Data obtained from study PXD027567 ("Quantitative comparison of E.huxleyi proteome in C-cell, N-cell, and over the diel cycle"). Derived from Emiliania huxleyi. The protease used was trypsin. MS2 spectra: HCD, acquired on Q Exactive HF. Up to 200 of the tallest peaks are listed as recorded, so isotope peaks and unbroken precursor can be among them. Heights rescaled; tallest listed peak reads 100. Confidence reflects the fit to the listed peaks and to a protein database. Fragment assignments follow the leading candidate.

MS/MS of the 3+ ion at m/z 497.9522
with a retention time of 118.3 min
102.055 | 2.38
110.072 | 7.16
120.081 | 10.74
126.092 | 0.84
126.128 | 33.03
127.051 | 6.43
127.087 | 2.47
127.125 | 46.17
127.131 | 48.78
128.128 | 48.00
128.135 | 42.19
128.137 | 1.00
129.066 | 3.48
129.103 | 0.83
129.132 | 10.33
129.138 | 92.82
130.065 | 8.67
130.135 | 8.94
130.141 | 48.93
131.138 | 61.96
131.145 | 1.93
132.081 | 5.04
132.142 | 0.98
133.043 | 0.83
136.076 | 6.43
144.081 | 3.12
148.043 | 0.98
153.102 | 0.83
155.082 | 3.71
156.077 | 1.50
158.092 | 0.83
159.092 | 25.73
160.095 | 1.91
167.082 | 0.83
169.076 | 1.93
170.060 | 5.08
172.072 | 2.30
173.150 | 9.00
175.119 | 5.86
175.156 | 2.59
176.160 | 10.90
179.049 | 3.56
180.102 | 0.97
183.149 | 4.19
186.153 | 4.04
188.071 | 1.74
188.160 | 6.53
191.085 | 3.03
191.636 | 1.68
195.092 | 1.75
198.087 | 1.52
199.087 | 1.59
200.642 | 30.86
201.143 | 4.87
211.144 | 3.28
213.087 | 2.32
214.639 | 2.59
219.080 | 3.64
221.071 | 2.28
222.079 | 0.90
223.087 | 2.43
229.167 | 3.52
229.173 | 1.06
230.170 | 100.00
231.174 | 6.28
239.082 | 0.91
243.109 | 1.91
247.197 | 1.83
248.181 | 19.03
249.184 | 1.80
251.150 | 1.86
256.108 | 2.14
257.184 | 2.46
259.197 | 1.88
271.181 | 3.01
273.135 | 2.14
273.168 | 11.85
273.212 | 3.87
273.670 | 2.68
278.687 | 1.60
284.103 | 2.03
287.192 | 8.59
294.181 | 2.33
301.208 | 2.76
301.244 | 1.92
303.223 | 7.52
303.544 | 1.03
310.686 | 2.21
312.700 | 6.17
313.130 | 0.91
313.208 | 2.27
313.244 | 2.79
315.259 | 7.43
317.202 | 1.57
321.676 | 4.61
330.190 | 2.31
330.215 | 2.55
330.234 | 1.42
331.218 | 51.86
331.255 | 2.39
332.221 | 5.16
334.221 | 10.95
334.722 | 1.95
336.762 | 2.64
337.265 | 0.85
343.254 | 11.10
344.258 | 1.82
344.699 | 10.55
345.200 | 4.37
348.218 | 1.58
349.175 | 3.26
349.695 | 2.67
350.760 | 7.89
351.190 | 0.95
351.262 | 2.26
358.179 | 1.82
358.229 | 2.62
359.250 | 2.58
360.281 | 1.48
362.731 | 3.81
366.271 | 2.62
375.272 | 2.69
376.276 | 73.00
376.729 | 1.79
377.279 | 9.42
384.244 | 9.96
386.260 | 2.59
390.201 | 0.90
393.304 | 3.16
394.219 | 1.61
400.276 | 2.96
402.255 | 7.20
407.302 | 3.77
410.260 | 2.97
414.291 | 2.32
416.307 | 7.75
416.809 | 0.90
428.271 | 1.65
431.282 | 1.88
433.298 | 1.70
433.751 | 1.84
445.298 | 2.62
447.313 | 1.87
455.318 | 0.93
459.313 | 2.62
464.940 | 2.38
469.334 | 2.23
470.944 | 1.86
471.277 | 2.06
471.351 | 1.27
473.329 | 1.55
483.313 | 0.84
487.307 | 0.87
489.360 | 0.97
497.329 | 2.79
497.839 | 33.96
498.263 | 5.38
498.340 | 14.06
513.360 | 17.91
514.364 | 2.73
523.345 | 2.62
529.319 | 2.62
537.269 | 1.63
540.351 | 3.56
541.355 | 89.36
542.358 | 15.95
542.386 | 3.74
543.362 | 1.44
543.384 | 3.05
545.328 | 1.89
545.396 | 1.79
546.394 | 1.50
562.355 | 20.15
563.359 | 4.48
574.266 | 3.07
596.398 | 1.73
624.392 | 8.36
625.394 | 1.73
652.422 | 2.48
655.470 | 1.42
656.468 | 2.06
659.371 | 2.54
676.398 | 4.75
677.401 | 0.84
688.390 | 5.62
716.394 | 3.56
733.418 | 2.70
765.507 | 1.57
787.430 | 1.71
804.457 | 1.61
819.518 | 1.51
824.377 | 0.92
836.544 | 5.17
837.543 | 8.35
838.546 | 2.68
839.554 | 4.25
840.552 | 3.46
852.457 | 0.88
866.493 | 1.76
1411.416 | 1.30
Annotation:
230.170: tag ion
129.138: reporter
541.355: b3
376.276: y1
131.138: reporter
331.218: b1
130.141: reporter
127.131: reporter
128.128: reporter
127.125: reporter
128.135: reporter
126.128: reporter
159.092: W immonium
562.355: y2
513.360: a3
542.358: b3 13C
273.168: y2-NH3^2
129.132: reporter
377.279: y1 13C
130.135: reporter
624.392: b4-CH4SO
303.223: a1
231.174: tag ion 13C
688.390: b4
332.221: b1 13C
676.398: y3
563.359: y2 13C
183.149: internal PL-CO
219.080: internal M(ox)A
716.394: y4-NH3
129.066: internal AG
211.144: internal PL
191.085: internal M(ox)A-CO
410.260: b2-H2O
400.276: a2
514.364: a3 13C
733.418: y4
273.670: y2-NH3^2 13C
523.345: b3-H2O
359.250: y1-NH3
659.371: y3-NH3
330.190: y3-NH3^2
172.072: internal GN
131.145: reporter
160.095: W immonium 13C
243.109: internal AGN
545.328: y2-NH3
358.179: internal PLM(ox)
866.493: b7-CH4SO
625.394: b4-CH4SO 13C
787.430: y5-NH3
428.271: b2
394.219: y5-NH3^2
804.457: y5
543.362: b3 13C2
128.137: reporter
132.142: reporter 13C
677.401: y3 13C
Top candidate: (tmt)-TPLM(ox)AGNWK(tmt)
Estimated confidence: confident, 99%
Calculated monoisotopic mass: 1490.8321 Da; Precursor error: +1.8 ppm; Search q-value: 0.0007; Protein match: Triosephosphate isomerase (TIM, R1CNI7); Protein positions: 4-12; Residues whose order the peaks leave open: none